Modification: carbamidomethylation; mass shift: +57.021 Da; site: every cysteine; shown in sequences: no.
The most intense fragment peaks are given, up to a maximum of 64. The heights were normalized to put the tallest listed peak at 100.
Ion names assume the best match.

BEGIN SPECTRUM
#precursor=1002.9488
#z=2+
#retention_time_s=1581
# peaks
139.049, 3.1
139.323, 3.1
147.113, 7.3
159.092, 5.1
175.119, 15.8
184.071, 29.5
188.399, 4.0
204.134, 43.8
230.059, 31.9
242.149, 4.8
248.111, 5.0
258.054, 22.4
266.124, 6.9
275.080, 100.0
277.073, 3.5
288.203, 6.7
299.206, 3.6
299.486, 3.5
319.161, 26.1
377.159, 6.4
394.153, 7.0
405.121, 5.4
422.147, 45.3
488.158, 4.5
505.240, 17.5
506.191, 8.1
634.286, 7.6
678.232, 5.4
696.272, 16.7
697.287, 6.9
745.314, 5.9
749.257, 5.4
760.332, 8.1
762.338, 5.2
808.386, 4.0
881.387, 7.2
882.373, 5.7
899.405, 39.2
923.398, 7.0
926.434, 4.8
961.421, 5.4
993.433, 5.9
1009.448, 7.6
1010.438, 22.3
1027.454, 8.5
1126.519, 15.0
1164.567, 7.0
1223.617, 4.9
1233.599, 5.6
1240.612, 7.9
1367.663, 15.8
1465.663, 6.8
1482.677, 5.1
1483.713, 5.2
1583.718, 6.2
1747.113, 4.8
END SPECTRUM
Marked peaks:
147.113 y1
159.092 W immonium
204.134 y2
242.149 GAL internal
258.054 b2-NH3
266.124 QH internal
275.080 b2
319.161 y3
394.153 a3
405.121 b3-NH3
422.147 b3
505.240 y4
634.286 y5
745.314 y6-NH3
749.257 b7-NH3
762.338 y6
881.387 y7-H2O
882.373 y7-NH3
899.405 y7
961.421 b9-NH3
1009.448 y8-H2O
1010.438 y8-NH3
1027.454 y8
1126.519 y9
1367.663 y12
1465.663 y13-NH3
1482.677 y13
1583.718 y14
Possible peptides: {"CNFTDGALVQHQEWDGK": "99%"}
Calculated mass: 2003.8796 Da | Precursor error: +1.7 ppm | Bonds covered: 13 of 16 | Order not shown by the fragments: C1-N2, G6-L8

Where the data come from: The sample was sourced from Homo sapiens. Conditions of this sample: material: lung tissue; clinical group: lung squamous cell carcinoma tumor; method: label-free LC-MS/MS, Q Exactive, basic reversed-phase fractionation; fraction: bRPLC fraction 10. The spectra were recorded with HCD fragmentation.